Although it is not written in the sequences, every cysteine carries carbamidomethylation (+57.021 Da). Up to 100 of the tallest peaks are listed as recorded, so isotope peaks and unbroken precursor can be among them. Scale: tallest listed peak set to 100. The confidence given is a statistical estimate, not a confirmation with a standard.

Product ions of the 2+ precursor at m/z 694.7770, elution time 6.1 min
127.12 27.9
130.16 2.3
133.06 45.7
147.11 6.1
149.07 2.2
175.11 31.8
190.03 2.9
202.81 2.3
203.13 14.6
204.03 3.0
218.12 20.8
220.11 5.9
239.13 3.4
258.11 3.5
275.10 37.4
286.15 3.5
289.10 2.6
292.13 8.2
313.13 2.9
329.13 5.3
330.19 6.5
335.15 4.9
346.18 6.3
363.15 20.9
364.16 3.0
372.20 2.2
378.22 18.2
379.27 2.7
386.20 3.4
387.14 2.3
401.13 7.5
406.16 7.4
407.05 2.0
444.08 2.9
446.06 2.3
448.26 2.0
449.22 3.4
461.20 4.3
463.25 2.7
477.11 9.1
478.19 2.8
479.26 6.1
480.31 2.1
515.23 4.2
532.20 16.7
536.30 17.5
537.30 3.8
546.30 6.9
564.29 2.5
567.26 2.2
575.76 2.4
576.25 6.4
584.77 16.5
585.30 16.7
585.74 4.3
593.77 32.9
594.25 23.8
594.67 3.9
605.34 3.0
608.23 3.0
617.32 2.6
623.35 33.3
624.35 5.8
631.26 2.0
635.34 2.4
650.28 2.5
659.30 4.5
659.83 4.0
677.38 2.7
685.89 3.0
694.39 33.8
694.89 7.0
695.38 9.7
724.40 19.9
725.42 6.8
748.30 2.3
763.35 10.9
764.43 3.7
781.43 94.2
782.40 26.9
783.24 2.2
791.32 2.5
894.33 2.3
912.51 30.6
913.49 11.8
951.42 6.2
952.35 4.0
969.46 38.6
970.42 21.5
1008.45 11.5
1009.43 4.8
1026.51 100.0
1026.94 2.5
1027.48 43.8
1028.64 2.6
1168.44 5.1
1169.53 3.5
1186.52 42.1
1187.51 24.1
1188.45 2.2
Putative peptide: AMCGGMGTSGTCAK - 99%
Modified residues: only the fixed ones | Formula: C51H89N17O20S4 | Error: +3.0 ppm | Protein: Phosphomevalonate dehydratase large subunit (Nmar_0053, A9A544) | Protein positions: 226-239 | Neutral mass: 1387.539 Da | Order taken from the database: A1-M2
Annotation:
147.11 y1
218.12 y2
378.22 y3
479.26 y4
536.30 y5
623.35 y6
724.40 y7
781.43 y8
912.51 y9
969.46 y10
1026.51 y11
1186.52 y12
593.77 y12++
203.13 b2
363.15 b3
477.11 b5
608.23 b6
130.16 y1-NH3
605.34 y6-H2O
763.35 y8-H2O
951.42 y10-H2O
1008.45 y11-H2O
1168.44 y12-H2O
584.77 y12-H2O++
748.30 b8-H2O
175.11 a2
335.15 a3
449.22 a5
364.16 b3 13C
379.27 y3 13C
478.19 b5 13C
480.31 y4 13C
537.30 y5 13C
624.35 y6 13C
725.42 y7 13C
782.40 y8 13C
913.49 y9 13C
970.42 y10 13C
1187.51 y12 13C

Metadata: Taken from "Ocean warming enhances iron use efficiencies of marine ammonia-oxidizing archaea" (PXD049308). Source species: Nitrosopumilus maritimus SCM1. The sample: strain: SCM1; material: whole cells; medium: trace metal clean medium with 1 mM ammonia. enzyme=trypsin. Note that the instrument was Orbitrap Fusion. Low-resolution MS/MS; allow 0.5 m/z on fragment masses.